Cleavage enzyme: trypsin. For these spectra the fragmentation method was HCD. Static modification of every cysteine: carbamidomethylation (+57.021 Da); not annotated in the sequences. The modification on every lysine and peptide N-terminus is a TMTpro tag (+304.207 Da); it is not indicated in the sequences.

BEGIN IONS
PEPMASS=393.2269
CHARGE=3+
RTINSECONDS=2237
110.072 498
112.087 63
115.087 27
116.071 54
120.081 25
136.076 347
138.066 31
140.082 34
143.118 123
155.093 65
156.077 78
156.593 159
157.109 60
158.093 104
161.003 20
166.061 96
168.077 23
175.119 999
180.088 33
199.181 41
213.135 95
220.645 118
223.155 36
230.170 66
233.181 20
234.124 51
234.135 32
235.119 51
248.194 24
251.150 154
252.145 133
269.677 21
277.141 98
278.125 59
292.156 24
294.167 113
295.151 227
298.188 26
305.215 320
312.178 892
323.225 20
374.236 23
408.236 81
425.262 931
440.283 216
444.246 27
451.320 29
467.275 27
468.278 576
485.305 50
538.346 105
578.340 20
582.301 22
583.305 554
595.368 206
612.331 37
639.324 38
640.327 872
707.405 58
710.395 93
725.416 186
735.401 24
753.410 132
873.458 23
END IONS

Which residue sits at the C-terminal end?
R = arginine.

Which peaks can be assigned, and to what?
  175.119 y1+
  312.178 y2+
  156.593 y2++
  425.262 y3+
  213.135 y3++
  538.346 y4+
  269.677 y4++
  595.368 y5+
  298.188 y5++
  710.395 y6+
  468.278 b1+
  583.305 b2+
  640.327 b3+
  753.410 b4+
  157.109 y1-H2O+
  158.093 y1-NH3+
  294.167 y2-H2O+
  295.151 y2-NH3+
  408.236 y3-NH3+
  578.340 y5-NH3+
  735.401 b4-H2O+
  440.283 a1+
  612.331 a3+
  725.416 a4+
  223.155 int(IH-CO)
  251.150 int(IH)
  110.072 immonium H
  112.087 immonium R-NH3
  136.076 immonium Y
  305.215 whole tag

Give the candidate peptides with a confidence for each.
* YN[Deamidated]GLIHR (secure)